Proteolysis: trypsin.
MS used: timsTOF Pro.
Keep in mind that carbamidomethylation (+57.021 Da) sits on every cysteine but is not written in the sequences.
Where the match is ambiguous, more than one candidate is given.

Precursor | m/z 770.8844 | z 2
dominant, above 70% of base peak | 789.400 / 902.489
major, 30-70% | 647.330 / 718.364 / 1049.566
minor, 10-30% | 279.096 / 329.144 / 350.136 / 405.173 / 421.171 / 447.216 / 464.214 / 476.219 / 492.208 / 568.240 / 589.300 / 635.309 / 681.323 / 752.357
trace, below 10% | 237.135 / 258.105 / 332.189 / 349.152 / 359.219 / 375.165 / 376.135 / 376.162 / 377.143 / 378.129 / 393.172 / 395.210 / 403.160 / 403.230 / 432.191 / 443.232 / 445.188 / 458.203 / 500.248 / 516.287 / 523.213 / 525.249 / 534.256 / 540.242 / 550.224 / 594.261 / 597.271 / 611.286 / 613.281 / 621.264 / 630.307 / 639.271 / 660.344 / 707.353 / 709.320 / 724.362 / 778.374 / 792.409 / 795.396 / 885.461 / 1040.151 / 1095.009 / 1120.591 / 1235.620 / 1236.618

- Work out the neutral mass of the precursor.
  The neutral mass is 1539.754 Da, from (m/z − 1.00728) × 2.

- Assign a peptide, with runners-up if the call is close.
  - AAYDAFIAAMNQVR (almost certain)

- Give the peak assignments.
  279.096,int. YD
350.136,int. AYD
395.210,y7^2
403.160,b4-H2O
403.230,int. AFIA
421.171,b4
443.232,y8-NH3^2
445.188,int. AMNQ
464.214,a5
492.208,b5
516.287,y4
611.286,a6
621.264,b6-H2O
630.307,y5-NH3
639.271,b6
647.330,y5
718.364,y6
724.362,a7
752.357,b7
789.400,y7
885.461,y8-NH3
902.489,y8
1049.566,y9
1120.591,y10
1235.620,y11
1236.618,y11+i